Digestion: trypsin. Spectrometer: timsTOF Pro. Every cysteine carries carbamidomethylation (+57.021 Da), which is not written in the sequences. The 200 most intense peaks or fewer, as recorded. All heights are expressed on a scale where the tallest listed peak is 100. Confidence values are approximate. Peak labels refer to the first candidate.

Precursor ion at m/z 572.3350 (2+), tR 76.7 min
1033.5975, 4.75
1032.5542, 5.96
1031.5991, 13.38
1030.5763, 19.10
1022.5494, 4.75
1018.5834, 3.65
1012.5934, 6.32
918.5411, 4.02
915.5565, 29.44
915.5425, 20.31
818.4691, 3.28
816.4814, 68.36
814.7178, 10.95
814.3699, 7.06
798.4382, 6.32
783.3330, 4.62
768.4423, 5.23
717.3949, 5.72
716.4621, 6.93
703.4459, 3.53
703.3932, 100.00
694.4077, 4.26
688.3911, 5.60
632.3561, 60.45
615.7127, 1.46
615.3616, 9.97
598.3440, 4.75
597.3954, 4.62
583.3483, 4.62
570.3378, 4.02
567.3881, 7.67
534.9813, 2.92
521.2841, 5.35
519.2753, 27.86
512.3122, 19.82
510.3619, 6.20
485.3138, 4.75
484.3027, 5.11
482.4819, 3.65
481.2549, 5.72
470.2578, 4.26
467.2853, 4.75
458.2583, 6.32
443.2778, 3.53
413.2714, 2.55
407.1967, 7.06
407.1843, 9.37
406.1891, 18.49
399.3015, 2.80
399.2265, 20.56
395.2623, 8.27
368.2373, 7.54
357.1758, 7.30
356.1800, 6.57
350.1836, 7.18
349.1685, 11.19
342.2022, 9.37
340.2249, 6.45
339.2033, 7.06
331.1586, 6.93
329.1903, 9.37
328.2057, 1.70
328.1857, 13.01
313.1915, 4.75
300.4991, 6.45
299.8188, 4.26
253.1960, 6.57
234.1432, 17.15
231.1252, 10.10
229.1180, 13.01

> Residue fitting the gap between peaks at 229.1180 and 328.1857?
Peak-to-peak difference 99.0677; matches valine (V), residue mass 99.0684.

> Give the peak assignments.
- 229.1180: b2+
- 234.1432: y2+
- 328.1857: b3+
- 331.1586: y3-H2O+
- 349.1685: y3+
- 406.1891: y4+
- 407.1967: y4+ iso1
- 512.3122: b5+
- 519.2753: y5+
- 632.3561: y6+
- 703.3932: y7+
- 816.4814: y8+
- 915.5565: y9+
- 1030.5763: y10+

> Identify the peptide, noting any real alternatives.
IDVLALIGN(+0.98)SK (very strong)

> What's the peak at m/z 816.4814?
m/z 816.4814 is labelled y8+, which refers to the last 8 residues (LALIGNSK), charge 1+.

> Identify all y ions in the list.
y2, y3, y4, y5, y6, y7, y8, y9 and y10.

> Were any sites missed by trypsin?
None.